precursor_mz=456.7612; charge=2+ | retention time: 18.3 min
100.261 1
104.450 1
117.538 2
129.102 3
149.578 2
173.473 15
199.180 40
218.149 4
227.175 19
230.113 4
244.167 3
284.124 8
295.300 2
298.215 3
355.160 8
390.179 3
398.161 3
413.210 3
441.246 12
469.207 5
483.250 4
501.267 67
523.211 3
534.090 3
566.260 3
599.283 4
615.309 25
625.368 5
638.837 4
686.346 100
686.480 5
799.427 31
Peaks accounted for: y1-18 (129.10) | a2 (199.18) | y2 (218.15) | b2 (227.18) | int PGE (284.12) | b3 (298.22) | int PGEA (355.16) | y5-18 (483.25) | y5 (501.27) | y6 (615.31) | y7 (686.35) | y8 (799.43)
Potential peptides: {"LLANPGEAK": "confident"}
Mods: none
Error: +0.2 ppm
Bonds covered: 5 of 8
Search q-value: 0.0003
Protein match: Inorganic pyrophosphatase (ipp1, B6K0W1)
Position in protein: 231-239

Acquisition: Source organism: Schizosaccharomyces japonicus. The sample: material: vegetative cells; genotype: Pab2-TurboID fusion; treatment: bait: Pab2-TurboID proximity labeling; extract: streptavidin enrichment of biotinylated proteins. Proteins were proteolysed with trypsin. Spectra from Orbitrap Fusion, fragmentation method HCD.